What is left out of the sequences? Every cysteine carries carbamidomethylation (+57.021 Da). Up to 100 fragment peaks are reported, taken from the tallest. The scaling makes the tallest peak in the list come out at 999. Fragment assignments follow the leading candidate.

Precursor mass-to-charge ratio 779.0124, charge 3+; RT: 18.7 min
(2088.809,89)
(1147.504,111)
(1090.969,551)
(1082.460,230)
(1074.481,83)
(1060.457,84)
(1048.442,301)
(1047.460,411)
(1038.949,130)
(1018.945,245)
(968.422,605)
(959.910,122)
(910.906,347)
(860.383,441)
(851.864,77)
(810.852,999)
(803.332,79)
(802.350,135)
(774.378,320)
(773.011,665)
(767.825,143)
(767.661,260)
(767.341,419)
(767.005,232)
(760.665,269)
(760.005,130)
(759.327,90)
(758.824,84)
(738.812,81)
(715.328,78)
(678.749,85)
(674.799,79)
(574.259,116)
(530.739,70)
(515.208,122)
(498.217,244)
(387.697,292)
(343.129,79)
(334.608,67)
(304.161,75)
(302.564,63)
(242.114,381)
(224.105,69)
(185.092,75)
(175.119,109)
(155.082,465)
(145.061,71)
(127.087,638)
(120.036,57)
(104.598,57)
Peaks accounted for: 810.85 -> y16^2; 773.01 -> p-H2O^3; 127.09 -> a2; 968.42 -> y19^2; 1090.97 -> y22^2; 155.08 -> b2; 860.38 -> y17^2; 767.34 -> y15^2; 1047.46 -> y21^2; 242.11 -> b3; 910.91 -> y18^2; 774.38 -> y7; 387.70 -> y7^2; 1018.95 -> y20^2; 1082.46 -> y22-NH3^2; 802.35 -> b9; 1038.95 -> y21-NH3^2; 760.01 -> y23^3; 959.91 -> y19-NH3^2; 515.21 -> b6; 574.26 -> y11^2; 1147.50 -> y11; 175.12 -> y1; 759.33 -> y15-NH3^2 M+1; 758.82 -> y15-NH3^2; 1060.46 -> y10; 1074.48 -> b12; 738.81 -> y14^2; 674.80 -> y13^2; 715.33 -> b8; 851.86 -> y17-NH3^2; 304.16 -> y2; 185.09 -> int(PS); 145.06 -> int(SG); 530.74 -> y10^2; 224.11 -> b3-H2O
Likeliest peptide: GPSGTDTVSGQSNSGNN[Deamidated]GNNGKER
Certainty: 90%
Alternative assignments: GPSGTDTVSGQSNSGN[Deamidated]NGNNGKER - 5%
Modified residues: deamidation on N17
Chemical formula: C88H143N33O42
Calculated mass: 2334.0068 Da
Explained intensity: 82%
Backbone bonds with an ion: 17 of 23
From protein: Trinucleotide repeat-containing gene 6B protein (TNRC6B, Q9UPQ9)
Position in protein: 430-453
Taxon: Homo sapiens
Neutral mass: 2334.015 Da
Order taken from the database: G15-N17, G18-K22

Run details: Source species: Homo sapiens. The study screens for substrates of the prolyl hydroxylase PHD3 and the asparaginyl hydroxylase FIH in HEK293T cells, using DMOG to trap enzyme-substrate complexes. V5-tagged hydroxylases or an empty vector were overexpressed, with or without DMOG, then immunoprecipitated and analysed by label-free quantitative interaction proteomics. Recorded for this sample: strain: HEK293T; medium: DMEM with 10% fetal calf serum and 2 mM glutamine; method: Q Exactive, HCD, label-free. Protease: trypsin. Acquired with HCD fragmentation.